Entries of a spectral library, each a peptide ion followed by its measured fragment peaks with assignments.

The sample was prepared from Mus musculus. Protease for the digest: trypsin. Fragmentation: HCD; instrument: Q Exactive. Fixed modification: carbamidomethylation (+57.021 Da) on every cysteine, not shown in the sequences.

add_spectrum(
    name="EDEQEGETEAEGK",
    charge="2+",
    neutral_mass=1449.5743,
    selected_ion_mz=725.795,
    mz=[101.071,102.055,129.066,129.102,130.050,130.086,147.076,147.113,155.081,181.061,186.124,187.071,199.071,204.134,209.056,213.087,217.082,227.066,230.116,240.097,241.082,245.077,258.107,270.109,297.156,298.105,315.132,315.165,324.119,328.113,333.175,337.116,338.098,352.114,355.124,356.108,369.141,373.135,374.122,387.148,404.215,409.136,466.158,484.166,485.158,502.178,510.185,515.241,530.234,533.258,613.206,617.238,634.303,670.238,708.298,763.344,802.350,820.368,931.391,949.409,1042.435,1060.462,1061.436,1077.453],
    ab=[9.4,44.3,9.8,15.6,11.6,4.8,8.9,8.6,4.8,12.4,7.3,6.7,15.4,65.5,5.7,5.4,16.8,47.3,5.7,41.5,11.3,34.4,28.5,4.9,6.0,7.7,5.6,20.7,6.2,10.2,19.7,9.9,9.2,14.5,11.6,29.3,7.8,19.0,12.4,8.5,45.4,6.0,8.9,17.6,6.8,6.8,4.8,7.4,11.8,24.2,12.3,6.5,45.3,5.8,9.4,16.6,6.1,100.0,13.0,58.4,8.4,21.2,10.8,12.5],
    annotation=["imm Q","a1","","y1-18","","y1-17","","y1","","","y2-18","internal EG","","y2","","","a2","b2-18","","internal EQ-18","","b2","internal EQ","","","","internal QEG","y3-18","","","y3","","","","internal DEQ-18","b3-18","internal EQE-18","internal DEQ","b3","internal EQE","y4","","","b4-18","","b4","","y5-18","y10-18^2","y5","b5-18","","y6","","","y7","y8-18","y8","y9-18","y9","","","",""]
)
Confidence: 0.99